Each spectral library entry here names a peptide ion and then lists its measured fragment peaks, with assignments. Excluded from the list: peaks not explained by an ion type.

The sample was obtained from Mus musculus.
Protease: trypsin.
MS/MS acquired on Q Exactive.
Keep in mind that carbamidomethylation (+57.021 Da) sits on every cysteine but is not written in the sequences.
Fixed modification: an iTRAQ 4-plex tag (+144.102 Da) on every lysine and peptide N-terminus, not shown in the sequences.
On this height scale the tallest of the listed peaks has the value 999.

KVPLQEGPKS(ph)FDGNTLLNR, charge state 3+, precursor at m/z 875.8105
101.071 55 immonium Q
112.087 83 immonium R-NH3
120.081 58 immonium F
145.109 450 cleaved tag
155.081 53 int. GP
158.093 49 y1-NH3
175.119 717 y1
183.150 49 int. PL-CO
211.145 51 int. PL
272.135 200 y2-NH3
289.162 62 y2
339.203 179 int. PLQ
363.760 42 b4²⁺
389.315 52 a1
402.246 220 y3
417.306 546 b1
427.788 50 b5²⁺
428.289 52 b5²⁺+i
468.245 57 int. PLQE
488.380 350 a2
492.311 42 b6²⁺
515.330 180 y4
516.375 700 b2
525.267 56 y9²⁺
616.375 48 y5
698.517 56 a4
705.443 242 b9²⁺
726.511 175 b4
739.957 70 b10-H3PO4²⁺
744.405 321 y12-H3PO4²⁺
769.434 47 y7-H2O
772.919 558 y13-H3PO4²⁺
787.442 999 y7
843.151 990 parent-H3PO4³⁺
854.573 76 b5
871.003 188 b12-H3PO4²⁺
902.471 258 y8
956.536 76 b14-H3PO4²⁺
983.609 201 b6
1006.538 629 y17-H3PO4²⁺
1049.535 208 y9
1056.074 63 y18-H3PO4²⁺
1056.568 153 y18-H3PO4²⁺+i
1118.558 329 y10-H3PO4
1390.752 61 y11-H3PO4
1544.840 57 y13-H3PO4
Est. probability: 0.99

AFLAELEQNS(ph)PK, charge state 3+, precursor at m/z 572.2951
101.071 160 immonium Q
102.055 740 immonium E
120.081 92 immonium F
145.109 238 cleaved tag
188.152 41 a1
194.637 39 y2²⁺
216.146 156 b1
286.170 36 y4-H3PO4²⁺
291.214 312 y1
335.219 34 a2
363.215 438 b2
370.257 39 y2-H2O
388.268 999 y2
390.183 28 y5-H2O²⁺
448.305 260 a3
457.289 127 y3-H3PO4
476.299 717 b3
519.340 29 a4
547.336 557 b4
648.383 42 a5
676.378 682 b5
789.462 48 b6
Est. probability: 0.99

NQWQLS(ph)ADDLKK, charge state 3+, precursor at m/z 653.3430
101.071 174 immonium Q
145.108 312 cleaved tag
159.092 328 immonium W
231.157 43 a1
259.152 325 b1
282.211 53 y2²⁺
287.150 36 int. QW-CO
291.214 599 y1
315.145 117 int. QW
338.751 999 y3²⁺
359.217 116 a2
387.211 360 b2
396.265 493 y4²⁺
453.778 59 y5²⁺
501.317 64 int. DLK
523.806 131 y7-H3PO4²⁺
545.295 166 a3
563.410 220 y2
573.290 230 b3
580.350 177 y8-H3PO4²⁺
620.683 223 parent-H3PO4³⁺
621.015 397 parent-H3PO4³⁺+i
644.378 60 y9-H3PO4²⁺
644.878 61 y9-H3PO4²⁺+i
676.496 265 y3
701.351 241 b4
737.419 66 y10-H3PO4²⁺
791.522 241 y4
906.551 141 y5
1046.608 140 y7-H3PO4
1159.686 292 y8-H3PO4
Est. probability: 0.99

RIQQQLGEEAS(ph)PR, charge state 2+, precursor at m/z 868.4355
101.071 18 immonium Q
102.055 49 immonium E
112.087 87 immonium R-NH3
145.109 104 cleaved tag
158.093 52 y1-NH3
175.119 373 y1
254.161 50 y2-H2O
255.145 102 y2-NH3
272.172 616 y2
301.215 24 b1
341.192 29 y3-H3PO4
397.269 25 b2-NH3
412.231 225 y4-H3PO4
525.328 67 b3-NH3
541.273 75 y5-H3PO4
542.354 54 b3
549.312 17 b8²⁺
613.833 18 b9²⁺
653.385 70 b4-NH3
670.414 41 b4
727.335 71 y7-H3PO4
770.472 21 a5
781.439 70 b5-NH3
798.469 59 b5
819.446 999 parent-H3PO4²⁺
883.555 59 a6
911.553 58 b6
968.479 17 y9-H3PO4
968.578 22 b7
969.479 18 y9-H3PO4+i
1069.621 87 a8
1096.536 46 y10-H3PO4
1097.618 69 b8
1198.670 87 a9
1224.597 20 y11-H3PO4
1226.662 93 b9
1227.671 99 b9+i
1337.675 54 y12-H3PO4
1338.680 57 y12-H3PO4+i
1366.723 115 b11-H3PO4
1463.774 45 b12-H3PO4
Est. probability: 0.99